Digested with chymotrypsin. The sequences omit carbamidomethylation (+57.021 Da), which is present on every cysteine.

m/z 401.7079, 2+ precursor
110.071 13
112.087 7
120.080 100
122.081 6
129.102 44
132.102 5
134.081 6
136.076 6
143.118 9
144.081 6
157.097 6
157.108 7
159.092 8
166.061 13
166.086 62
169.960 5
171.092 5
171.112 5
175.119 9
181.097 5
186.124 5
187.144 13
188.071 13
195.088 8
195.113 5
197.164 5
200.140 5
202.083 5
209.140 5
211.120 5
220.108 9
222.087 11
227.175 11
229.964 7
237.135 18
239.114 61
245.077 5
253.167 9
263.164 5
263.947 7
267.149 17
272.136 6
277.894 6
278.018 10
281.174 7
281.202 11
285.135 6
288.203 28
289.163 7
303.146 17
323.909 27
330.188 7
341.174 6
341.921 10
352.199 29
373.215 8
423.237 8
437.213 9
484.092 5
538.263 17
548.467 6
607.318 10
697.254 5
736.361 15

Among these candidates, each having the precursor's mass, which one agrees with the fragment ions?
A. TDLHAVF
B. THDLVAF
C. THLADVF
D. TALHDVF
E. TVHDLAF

Final answer: C, THLADVF.

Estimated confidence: 98%
Peaks accounted for:
166.086,y1
239.114,b2
352.199,b3
423.237,b4
538.263,b5
211.120,a2
437.213,int. HLAD
110.071,H immonium
120.080,F immonium